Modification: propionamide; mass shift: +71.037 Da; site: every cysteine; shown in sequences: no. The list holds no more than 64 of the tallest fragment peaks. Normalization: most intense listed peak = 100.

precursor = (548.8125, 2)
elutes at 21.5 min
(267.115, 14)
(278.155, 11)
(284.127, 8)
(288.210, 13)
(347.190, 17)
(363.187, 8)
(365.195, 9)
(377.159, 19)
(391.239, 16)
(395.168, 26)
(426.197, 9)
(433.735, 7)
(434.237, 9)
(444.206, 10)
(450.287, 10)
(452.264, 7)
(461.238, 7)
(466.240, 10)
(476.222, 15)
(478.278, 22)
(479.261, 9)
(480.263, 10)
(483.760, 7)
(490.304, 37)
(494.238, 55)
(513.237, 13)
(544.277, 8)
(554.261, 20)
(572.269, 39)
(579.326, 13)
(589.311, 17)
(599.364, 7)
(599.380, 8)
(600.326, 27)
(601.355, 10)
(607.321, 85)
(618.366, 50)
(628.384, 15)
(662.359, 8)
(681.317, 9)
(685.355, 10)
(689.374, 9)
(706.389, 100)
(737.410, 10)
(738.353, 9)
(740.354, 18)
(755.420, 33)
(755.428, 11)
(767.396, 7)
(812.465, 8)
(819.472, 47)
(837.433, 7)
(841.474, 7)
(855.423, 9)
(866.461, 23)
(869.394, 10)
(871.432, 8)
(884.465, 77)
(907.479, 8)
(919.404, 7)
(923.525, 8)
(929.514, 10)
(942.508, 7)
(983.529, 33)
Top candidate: IVEHQVLMK [99%]
PTMs: none | Chemical formula: C49H85N13O13S | Calculated mass: 1095.6111 Da | Bond coverage: 7 of 8 | Source protein: Calcium/calmodulin-dependent protein kinase type IV (CAMK4, Q16566) | Residues: 191-199 | Precursor neutral mass: 1095.610 Da | Stretches of unproven order: M8-K9
Annotated peaks:
* 278.16 = y2
* 391.24 = y3
* 490.30 = y4
* 618.37 = y5
* 755.42 = y6
* 884.47 = y7
* 983.53 = y8
* 479.26 = b4
* 607.32 = b5
* 706.39 = b6
* 819.47 = b7
* 866.46 = y7-H2O
* 433.74 = y7-H2O++
* 483.76 = y8-NH3++
* 589.31 = b5-H2O
* 579.33 = a5
* 365.20 = internal HQV
* 377.16 = internal EHQ-H2O
* 395.17 = internal EHQ
* 478.28 = internal HQVL
* 494.24 = internal VEHQ

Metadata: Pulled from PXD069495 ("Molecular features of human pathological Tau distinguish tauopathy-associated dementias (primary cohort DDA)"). Biological source: Homo sapiens. Recorded for this sample: material: cerebral cortex; clinical group: chronic traumatic encephalopathy; extract: sarkosyl-insoluble fraction. Proteins were cut into peptides with trypsin. For these measurements the instrument was timsTOF Pro.